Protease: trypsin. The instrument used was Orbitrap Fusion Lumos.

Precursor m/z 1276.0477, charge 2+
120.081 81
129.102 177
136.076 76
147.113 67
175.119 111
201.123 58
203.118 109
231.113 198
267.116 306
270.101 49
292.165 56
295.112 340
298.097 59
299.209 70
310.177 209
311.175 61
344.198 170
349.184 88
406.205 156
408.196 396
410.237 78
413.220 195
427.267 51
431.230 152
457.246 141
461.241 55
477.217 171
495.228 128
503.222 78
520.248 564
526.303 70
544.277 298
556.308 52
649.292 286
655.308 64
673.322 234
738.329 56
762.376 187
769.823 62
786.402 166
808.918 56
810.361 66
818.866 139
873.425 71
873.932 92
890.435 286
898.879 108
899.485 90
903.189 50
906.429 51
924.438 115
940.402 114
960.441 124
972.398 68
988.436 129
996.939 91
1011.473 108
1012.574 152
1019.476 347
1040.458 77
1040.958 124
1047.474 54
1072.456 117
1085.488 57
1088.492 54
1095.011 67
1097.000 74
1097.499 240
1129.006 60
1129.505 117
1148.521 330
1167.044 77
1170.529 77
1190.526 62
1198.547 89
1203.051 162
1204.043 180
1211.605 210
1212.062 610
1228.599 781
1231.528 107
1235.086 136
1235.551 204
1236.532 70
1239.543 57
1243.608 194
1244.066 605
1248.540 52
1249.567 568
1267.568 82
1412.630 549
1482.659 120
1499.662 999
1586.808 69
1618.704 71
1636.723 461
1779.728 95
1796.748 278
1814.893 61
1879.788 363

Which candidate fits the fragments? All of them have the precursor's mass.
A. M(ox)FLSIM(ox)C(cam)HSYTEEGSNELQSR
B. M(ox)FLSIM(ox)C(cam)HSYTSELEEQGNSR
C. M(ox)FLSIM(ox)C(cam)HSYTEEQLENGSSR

Candidate C, M(ox)FLSIM(ox)C(cam)HSYTEEQLENGSSR.

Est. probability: 99%
Fragment annotation:
120.08: imm F
136.08: imm Y
175.12: y1
201.12: internal LS
231.11: b2-CH4SO
267.12: a2
270.10: internal C(cam)H-CO
295.11: b2
298.10: internal C(cam)H
344.20: b3-CH4SO
349.18: y3
406.21: y4
408.20: b3
431.23: b4-CH4SO
461.24: internal LSIM(ox)
477.22: b4-H2O
495.23: b4
503.22: y5-NH3
520.25: y5
649.29: y6
762.38: y7
818.87: y14(2+)
890.44: y8
898.88: y15(2+)
940.40: y16-CH4SO(2+)
972.40: y16(2+)
988.44: b8-CH4SO
1019.48: y9
1040.46: y18-CH4SO(2+)
1040.96: y18-CH4SO(2+)+i
1072.46: y18(2+)
1097.00: y19-CH4SO(2+)
1129.01: y19(2+)
1129.51: y19(2+)+i
1148.52: y10
1249.57: y11
1412.63: y12
1499.66: y13
1618.70: y14-H2O
1636.72: y14
1779.73: y15-NH3
1796.75: y15
1879.79: y16-CH4SO